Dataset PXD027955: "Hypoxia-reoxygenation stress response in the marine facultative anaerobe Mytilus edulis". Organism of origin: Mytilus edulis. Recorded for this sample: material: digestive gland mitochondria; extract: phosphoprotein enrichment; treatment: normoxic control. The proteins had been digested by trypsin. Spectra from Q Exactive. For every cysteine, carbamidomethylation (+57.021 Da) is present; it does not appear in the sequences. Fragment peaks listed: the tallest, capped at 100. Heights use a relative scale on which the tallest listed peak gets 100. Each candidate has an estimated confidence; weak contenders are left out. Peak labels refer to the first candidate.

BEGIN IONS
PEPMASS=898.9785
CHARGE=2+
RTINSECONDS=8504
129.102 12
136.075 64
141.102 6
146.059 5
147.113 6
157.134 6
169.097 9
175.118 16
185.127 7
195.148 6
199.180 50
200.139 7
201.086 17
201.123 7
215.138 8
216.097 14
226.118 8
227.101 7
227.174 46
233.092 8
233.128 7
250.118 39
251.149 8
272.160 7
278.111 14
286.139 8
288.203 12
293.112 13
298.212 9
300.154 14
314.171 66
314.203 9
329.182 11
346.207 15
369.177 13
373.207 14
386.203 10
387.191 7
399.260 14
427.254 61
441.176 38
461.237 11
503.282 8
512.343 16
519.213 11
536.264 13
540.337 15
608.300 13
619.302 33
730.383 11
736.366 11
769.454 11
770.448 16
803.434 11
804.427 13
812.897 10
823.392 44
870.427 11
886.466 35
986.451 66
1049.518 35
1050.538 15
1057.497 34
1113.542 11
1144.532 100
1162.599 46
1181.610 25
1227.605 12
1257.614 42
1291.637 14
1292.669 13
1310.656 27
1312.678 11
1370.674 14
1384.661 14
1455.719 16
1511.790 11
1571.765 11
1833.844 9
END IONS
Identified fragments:
- 147.11: y1 +K
- 346.21: y3 +QA
- 461.24: y4 +D
- 608.30: y5 +F
- 736.37: y6 +Q
- 823.39: y7 +S
- 986.45: y8 +Y
- 1057.50: y9 +A
- 1144.53: y10 +S
- 1257.61: y11 +I
- 1370.67: y12 +L
- 227.17: b2 +IL
- 298.21: b3 +A
- 427.25: b4 +E
- 540.34: b5 +L
- 129.10: y1-H2O
- 200.14: y2-H2O
- 201.12: y2-NH3
- 329.18: y3-NH3
- 199.18: a2
- 399.26: a4
- 512.34: a5
- 157.13: int(LA-CO)
- 185.13: int(LA)
- 201.09: int(AE)
- 216.10: int(SQ)
- 272.16: int(ISA)
- 314.17: int(LAE)
- 136.08: imm. Y
Proposed sequence: ILAELISAYSQFDQAK
Confidence: 0.99
Monoisotopic mass: 1795.9356 Da
Intensity explained: 52%
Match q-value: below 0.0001
Protein: Signal recognition particle subunit SRP72 (MEDL_68478, A0A8S3VH05)
Position in protein: 477-492
Residues whose order the peaks leave open: Q14-A15